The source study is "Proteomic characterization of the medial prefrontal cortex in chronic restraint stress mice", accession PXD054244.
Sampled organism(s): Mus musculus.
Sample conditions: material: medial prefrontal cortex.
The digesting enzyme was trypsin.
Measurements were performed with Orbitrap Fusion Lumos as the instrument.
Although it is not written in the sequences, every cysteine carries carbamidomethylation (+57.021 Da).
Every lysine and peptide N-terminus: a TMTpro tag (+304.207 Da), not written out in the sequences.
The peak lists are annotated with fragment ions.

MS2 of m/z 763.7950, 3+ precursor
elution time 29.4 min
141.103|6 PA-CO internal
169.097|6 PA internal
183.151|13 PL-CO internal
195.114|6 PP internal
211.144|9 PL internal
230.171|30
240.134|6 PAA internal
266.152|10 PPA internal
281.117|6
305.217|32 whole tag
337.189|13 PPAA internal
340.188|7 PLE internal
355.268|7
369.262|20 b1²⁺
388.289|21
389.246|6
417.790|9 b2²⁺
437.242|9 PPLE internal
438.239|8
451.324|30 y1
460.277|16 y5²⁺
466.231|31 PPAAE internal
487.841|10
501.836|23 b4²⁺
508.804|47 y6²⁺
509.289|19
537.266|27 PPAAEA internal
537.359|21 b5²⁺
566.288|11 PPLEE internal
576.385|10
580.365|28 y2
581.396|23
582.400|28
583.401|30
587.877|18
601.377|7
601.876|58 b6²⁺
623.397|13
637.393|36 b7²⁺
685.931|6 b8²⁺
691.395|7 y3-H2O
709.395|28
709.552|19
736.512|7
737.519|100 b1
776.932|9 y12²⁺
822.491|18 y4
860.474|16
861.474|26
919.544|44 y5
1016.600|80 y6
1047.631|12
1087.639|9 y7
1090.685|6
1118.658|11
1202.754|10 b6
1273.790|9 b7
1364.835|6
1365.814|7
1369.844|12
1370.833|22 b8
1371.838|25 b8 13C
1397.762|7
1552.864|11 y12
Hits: {"KPPAAEAPPLEEK": "firm, 99%"}
Modified residues: only the fixed ones; Elemental formula: C86[13C]21H176N18[15N]6O29; Theoretical neutral mass: 2288.3562 Da; Mass error: +3.1 ppm; Intensity explained: 68%; Measured neutral mass: 2288.363 Da